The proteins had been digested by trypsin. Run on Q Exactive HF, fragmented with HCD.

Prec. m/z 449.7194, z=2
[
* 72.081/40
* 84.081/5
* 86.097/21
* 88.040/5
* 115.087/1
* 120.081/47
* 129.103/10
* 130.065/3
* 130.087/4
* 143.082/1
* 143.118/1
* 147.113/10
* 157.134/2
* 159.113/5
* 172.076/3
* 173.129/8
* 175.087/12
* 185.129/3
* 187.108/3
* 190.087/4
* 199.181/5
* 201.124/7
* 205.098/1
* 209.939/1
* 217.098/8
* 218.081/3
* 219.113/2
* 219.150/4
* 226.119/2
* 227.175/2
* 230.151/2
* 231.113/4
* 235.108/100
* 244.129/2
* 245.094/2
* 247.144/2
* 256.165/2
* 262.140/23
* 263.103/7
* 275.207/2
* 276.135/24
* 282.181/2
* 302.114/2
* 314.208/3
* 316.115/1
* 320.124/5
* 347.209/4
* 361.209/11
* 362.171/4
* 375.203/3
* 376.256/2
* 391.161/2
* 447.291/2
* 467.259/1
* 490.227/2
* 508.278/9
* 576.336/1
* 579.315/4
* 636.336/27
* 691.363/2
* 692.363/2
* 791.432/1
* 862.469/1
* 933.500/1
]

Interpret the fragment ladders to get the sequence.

Precursor m/z = 449.7194, charge = 2+, neutral mass = 897.424 Da.

y ladder as read from the C-terminus, with water plus a proton (19.018) as the base:
y1 147.113: +128.095 = K
y2 262.140: +115.027 = D
y3 361.209: +99.069 = V
y4 508.278: +147.069 = F
y5 579.315: +71.037 = A
y6 636.336: +57.021 = G
Last y ion to whole peptide (MH+): 262.10 = possibly D + F, or M + M (order not shown)

With a proton (1.007) as the starting point, the b ladder from the N-terminus reads:
b2 263.103: +262.096 = possibly D + F, or M + M (order not shown)
b3 320.124: +57.021 = G
b4 391.161: +71.037 = A

From these steps alone: <262.096>GAFVDK.

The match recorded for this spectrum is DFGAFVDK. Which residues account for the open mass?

The gap of 262.096 is DF, calculated 262.095.
The peptide's calculated mass is 897.423 Da.

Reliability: 0.99
Peak identities:
235.11 a2
120.08 imm. F
72.08 imm. V
636.34 y6
276.14 internal FGA
262.14 y2
361.21 y3
147.11 y1
129.10 y1-H2O
508.28 y4
263.10 b2
84.08 imm. K-NH3
88.04 a1
320.12 b3
130.09 y1-NH3
579.32 y5
362.17 internal FVD
219.15 internal FV-CO
375.20 internal GAFV
244.13 y2-H2O
391.16 b4
247.14 internal FV
219.11 internal AF
245.09 b2-H2O
302.11 b3-H2O
205.10 internal FG